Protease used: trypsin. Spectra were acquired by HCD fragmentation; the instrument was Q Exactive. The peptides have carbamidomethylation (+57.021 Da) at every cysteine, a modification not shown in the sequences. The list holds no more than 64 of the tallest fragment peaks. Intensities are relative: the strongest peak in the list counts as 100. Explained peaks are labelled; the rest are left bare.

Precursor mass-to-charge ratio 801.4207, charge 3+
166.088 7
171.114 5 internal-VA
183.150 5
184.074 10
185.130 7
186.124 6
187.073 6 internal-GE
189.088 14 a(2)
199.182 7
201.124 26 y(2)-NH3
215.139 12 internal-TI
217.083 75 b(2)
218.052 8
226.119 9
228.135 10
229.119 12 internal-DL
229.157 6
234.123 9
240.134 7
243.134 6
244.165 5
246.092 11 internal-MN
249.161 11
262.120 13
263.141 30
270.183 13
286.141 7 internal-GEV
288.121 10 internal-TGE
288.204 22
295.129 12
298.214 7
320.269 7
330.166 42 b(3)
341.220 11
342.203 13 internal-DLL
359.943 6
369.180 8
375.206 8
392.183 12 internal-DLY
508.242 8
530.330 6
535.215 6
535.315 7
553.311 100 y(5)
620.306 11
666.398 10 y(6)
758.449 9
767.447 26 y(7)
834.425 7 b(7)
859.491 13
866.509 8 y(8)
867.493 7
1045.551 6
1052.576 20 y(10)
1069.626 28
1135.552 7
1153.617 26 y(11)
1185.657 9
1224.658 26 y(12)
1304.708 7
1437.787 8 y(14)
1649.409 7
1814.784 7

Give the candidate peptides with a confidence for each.
1) TDLYDLLMNVATGEVTIPTHAK (confidence 99%)

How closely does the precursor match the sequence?
Referenced to the computed m/z of 801.4139, the error is +8.5 ppm.

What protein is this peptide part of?
UDENN domain-containing protein (NEMVEDRAFT_v1g187863, A7SBG2), residues 205 to 226.

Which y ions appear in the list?
y5, y6, y7, y8, y10, y11, y12 and y14.

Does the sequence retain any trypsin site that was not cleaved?
There are none.